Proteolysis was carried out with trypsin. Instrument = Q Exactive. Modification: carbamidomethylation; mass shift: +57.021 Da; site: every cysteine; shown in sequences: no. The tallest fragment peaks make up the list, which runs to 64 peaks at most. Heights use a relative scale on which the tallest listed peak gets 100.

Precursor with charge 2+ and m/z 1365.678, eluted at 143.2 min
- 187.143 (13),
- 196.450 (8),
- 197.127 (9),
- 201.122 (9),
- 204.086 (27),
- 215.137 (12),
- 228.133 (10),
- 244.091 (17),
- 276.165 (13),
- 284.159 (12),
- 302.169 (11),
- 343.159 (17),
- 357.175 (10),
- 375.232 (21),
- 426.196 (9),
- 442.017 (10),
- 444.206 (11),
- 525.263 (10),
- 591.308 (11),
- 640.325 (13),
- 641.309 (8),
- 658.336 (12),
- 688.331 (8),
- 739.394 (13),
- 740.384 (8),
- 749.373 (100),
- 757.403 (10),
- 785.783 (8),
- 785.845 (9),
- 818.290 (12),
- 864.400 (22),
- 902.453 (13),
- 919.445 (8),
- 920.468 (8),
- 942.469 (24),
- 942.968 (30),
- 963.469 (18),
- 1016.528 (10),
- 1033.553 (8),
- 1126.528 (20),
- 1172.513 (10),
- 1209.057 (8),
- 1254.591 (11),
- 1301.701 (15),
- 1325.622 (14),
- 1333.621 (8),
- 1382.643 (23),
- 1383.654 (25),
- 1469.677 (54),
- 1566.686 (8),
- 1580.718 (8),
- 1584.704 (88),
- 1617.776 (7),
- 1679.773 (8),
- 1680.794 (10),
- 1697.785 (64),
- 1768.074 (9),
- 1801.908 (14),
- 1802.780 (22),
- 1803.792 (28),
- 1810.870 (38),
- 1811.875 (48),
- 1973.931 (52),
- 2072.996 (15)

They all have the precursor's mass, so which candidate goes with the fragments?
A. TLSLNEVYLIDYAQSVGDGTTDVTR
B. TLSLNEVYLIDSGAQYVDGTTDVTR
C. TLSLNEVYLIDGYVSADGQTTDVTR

Select B (TLSLNEVYLIDSGAQYVDGTTDVTR). Matched b and y ions per candidate: 17 for A, 22 for B and 15 for C.

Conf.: firm, 99%
Ion assignments: y7 (749.37), y15 (1584.70), y16 (1697.79), y14 (1469.68), y18 (1973.93), y17 iso1 (1811.88), y17 (1810.87), y13 iso1 (1383.65), y13 (1382.64), y8 (864.40), y3 (375.23), y10 (1126.53), y9 (963.47), internal-NE (244.09), internal-NEV (343.16), y19 (2073.00), y12 (1325.62), b7-H2O (739.39), b8-H2O (902.45), a2 (187.14), b6-H2O (640.33), y2 (276.17), b2 (215.14), b3-H2O (284.16), b6 (658.34), y11 (1254.59), internal-SLNE (444.21), y5 (591.31), b3 (302.17), b7 (757.40), b9-NH3 (1016.53), internal-LNE (357.18), internal-LN (228.13), internal-LS (201.12), b2-H2O (197.13), b7-NH3 (740.38), y16-H2O (1679.77), b8 (920.47), b9 (1033.55), y15-H2O (1566.69), b6-NH3 (641.31)